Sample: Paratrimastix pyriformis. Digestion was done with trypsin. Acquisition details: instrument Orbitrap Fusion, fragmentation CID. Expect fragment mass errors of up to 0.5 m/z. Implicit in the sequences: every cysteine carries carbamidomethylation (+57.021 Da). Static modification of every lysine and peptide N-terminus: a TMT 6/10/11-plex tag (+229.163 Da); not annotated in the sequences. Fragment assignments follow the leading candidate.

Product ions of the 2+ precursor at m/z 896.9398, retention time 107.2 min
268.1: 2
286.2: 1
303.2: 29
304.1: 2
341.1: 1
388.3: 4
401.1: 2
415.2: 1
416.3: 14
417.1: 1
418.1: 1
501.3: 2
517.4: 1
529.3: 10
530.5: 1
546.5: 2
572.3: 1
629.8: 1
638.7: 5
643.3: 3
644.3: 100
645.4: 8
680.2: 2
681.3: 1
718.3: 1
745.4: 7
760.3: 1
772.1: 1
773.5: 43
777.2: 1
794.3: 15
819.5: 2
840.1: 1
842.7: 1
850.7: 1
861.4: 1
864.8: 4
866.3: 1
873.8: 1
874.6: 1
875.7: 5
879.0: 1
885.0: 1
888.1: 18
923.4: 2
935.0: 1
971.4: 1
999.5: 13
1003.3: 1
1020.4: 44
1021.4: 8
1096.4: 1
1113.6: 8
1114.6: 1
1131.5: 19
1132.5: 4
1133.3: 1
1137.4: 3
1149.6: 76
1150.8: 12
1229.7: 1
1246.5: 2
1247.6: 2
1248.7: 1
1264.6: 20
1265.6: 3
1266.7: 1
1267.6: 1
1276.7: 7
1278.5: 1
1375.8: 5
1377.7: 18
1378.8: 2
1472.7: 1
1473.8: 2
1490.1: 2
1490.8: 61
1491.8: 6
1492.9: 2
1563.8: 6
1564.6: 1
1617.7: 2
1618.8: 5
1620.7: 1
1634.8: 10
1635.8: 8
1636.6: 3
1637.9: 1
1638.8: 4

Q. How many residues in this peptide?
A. 13 residues long.

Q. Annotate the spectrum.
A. 303.2 y3, 388.3 a1, 416.3 b1, 417.1 b1 iso1, 529.3 b2, 530.5 b2 iso1, 644.3 b3, 645.4 b3 iso1, 745.4 a4, 773.5 b4, 794.3 y7, 888.1 prec-H2O++, 923.4 y8, 999.5 b6, 1020.4 y9, 1021.4 y9 iso1, 1113.6 b7, 1114.6 b7 iso1, 1131.5 y10-H2O, 1149.6 y10, 1150.8 y10 iso1, 1264.6 y11, 1265.6 y11 iso1, 1276.7 b8, 1375.8 b9, 1377.7 y12, 1378.8 y12 iso1, 1490.8 b10, 1491.8 b10 iso1, 1618.8 b12

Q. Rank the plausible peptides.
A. WLDEPENYVDGAR
Confidence in the match: 99%

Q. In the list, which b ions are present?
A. b1, b2, b3, b4, b6, b7, b8, b9, b10 and b12.

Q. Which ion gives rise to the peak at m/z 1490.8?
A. What appears at m/z 1490.8 is b10, namely the first 10 residues (WLDEPENYVD), charge 1+.

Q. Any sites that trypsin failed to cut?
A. It has none.